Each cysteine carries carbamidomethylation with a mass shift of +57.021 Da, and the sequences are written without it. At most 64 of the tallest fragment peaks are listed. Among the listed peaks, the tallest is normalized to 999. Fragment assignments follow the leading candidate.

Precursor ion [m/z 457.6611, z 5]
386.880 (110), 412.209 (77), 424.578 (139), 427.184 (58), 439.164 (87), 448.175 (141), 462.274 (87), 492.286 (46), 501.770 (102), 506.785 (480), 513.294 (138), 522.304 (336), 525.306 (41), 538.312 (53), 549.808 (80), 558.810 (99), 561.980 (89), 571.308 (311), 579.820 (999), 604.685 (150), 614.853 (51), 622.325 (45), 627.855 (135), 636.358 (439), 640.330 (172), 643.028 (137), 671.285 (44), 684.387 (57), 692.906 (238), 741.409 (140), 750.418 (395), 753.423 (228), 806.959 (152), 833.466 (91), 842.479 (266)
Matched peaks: {"522.304": "y9++", "579.820": "y10++", "386.880": "y10+++", "636.358": "y11++", "424.578": "y11+++", "692.906": "y12++", "462.274": "y12+++", "750.418": "y13++", "806.959": "y14++", "538.312": "y14+++", "842.479": "y15++", "561.980": "y15+++", "604.685": "y16+++", "643.028": "y17+++", "513.294": "y9-H2O++", "571.308": "y10-NH3++", "627.855": "y11-NH3++", "684.387": "y12-NH3++", "741.409": "y13-H2O++", "833.466": "y15-H2O++", "525.306": "internal PDKAI", "640.330": "internal PDKAID"}
Putative peptide: FLPDKAIDLIDEAGSRVRLR (0.90)
Mods: none; Elemental formula: C101H170N30O30; Matched intensity: 75%; Bonds covered: 9 of 19; Precursor neutral mass: 2283.269 Da

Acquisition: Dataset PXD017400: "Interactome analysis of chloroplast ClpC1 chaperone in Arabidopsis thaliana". The sample comes from Arabidopsis thaliana. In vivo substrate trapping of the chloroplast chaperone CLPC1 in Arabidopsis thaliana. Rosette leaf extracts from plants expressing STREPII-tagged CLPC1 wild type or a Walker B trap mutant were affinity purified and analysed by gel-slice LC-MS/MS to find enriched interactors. enzyme=trypsin. The instrument used was Q Exactive.